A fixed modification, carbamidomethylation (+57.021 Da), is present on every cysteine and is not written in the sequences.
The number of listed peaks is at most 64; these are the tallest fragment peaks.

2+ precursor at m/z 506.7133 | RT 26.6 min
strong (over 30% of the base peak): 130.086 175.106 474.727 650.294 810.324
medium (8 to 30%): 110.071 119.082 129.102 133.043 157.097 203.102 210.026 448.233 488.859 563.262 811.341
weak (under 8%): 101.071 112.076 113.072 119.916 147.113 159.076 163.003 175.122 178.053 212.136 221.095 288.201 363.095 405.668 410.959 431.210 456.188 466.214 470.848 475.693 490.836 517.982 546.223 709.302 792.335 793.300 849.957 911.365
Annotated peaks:
ion	m/z
imm. C(cam)	133.043
a(2)	175.106
y(1)	175.122
b(2)	203.102
y(2)	288.201
internal CSD	363.095
y(6)^2	405.668
y(3)-NH3	431.210
y(3)	448.233
y(7)^2	456.188
y(4)-NH3	546.223
y(4)	563.262
y(5)	650.294
y(6)-NH3	793.300
y(6)	810.324
y(7)	911.365
ID: TTCSDCIR
Estimated probability: 0.99
Chemical formula: C37H65N13O16S2
Explained intensity: 55%
Observed mass: 1011.412 Da
Stretches of unproven order: none

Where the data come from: Digestion enzyme: trypsin. These are HCD spectra acquired on Q Exactive.